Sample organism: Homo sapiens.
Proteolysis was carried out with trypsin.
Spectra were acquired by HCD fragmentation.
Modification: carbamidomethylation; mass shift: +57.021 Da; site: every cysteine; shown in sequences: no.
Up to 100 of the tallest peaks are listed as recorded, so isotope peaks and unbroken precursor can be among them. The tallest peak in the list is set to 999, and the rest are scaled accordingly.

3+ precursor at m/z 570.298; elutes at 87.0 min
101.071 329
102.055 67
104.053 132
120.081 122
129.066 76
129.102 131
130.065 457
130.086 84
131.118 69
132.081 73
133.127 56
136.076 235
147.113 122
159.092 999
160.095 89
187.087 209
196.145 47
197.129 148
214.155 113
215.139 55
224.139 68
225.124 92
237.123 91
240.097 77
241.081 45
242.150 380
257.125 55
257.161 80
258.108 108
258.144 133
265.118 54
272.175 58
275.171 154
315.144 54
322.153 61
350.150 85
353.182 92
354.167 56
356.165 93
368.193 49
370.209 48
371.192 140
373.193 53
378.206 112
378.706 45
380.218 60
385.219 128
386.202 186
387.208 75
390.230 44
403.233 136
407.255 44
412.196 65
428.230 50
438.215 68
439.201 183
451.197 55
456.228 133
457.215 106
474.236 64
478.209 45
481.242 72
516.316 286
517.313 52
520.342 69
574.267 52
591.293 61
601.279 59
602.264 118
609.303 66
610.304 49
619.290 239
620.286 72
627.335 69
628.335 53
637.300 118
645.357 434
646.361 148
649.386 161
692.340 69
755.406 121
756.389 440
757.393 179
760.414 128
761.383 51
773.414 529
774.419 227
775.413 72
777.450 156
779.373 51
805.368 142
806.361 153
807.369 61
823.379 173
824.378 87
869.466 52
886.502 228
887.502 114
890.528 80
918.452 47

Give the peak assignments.
101.071: a1, 102.055: imm(E), 104.053: imm(M), 129.102: y1-H2O, 130.086: y1-NH3, 136.076: imm(Y), 147.113: y1, 159.092: imm(W), 160.095: imm(W) M+1, 214.155: a2, 224.139: b2-H2O, 225.124: b2-NH3, 237.123: internal TY-CO, 240.097: internal QE-H2O, 242.150: b2, 257.125: internal QQ, 257.161: y2-H2O, 258.108: internal QE, 258.144: y2-NH3, 265.118: internal TY, 275.171: y2, 322.153: internal YW-CO, 350.150: internal YW, 353.182: internal LQE-H2O, 356.165: b3-NH3, 370.209: internal LQQ, 371.192: internal LQE, 373.193: b3, 378.206: y6-H2O^2+, 378.706: y6-H2O^2+ M+1, 385.219: y3-H2O, 386.202: y3-NH3, 387.208: y3-NH3 M+1, 403.233: y3, 428.230: internal WLQ, 451.197: internal TYW, 456.228: b4-H2O, 457.215: b4-NH3, 474.236: b4, 516.316: y4, 591.293: internal YWLQ, 609.303: a5, 610.304: a5 M+1, 619.290: b5-H2O, 637.300: b5, 645.357: y5, 646.361: y5 M+1, 755.406: y6-H2O, 756.389: y6-NH3, 757.393: y6-NH3 M+1, 773.414: y6, 774.419: y6 M+1, 805.368: b6-H2O, 806.361: b6-NH3, 807.369: b6-NH3 M+1, 823.379: b6, 824.378: b6 M+1, 869.466: y7-NH3, 886.502: y7, 887.502: y7 M+1, 918.452: b7-H2O

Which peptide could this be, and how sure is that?
1. QLMTYWLQELQQK 0.99

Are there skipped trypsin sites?
No missed sites.

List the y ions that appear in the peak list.
y1, y2, y3, y4, y5, y6 and y7.